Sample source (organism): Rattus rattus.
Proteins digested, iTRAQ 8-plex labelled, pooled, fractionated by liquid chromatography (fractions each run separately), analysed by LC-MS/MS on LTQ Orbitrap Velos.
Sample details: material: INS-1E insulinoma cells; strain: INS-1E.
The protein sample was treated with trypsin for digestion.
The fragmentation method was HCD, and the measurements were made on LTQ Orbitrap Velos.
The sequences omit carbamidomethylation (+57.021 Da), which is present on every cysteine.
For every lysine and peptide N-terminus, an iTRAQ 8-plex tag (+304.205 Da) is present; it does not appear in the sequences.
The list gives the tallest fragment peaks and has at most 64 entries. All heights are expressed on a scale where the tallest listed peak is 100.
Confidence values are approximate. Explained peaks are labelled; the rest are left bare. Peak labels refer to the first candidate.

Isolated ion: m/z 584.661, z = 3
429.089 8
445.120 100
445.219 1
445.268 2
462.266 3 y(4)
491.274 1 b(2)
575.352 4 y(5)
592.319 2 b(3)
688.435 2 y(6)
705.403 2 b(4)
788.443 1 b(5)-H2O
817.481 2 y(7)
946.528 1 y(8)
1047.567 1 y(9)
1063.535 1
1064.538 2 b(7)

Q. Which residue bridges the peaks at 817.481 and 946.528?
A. Between the peaks lies a gap of 129.047, matching glutamate (E), for which the residue mass is 129.043.

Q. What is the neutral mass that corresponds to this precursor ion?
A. 1750.961 Da, where the mass equals 3 times (m/z − 1.00728).

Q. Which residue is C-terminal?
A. Arginine, i.e. R.

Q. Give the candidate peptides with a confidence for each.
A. ADTLTEEILSSIR
Certainty: 99%
Not ruled out: none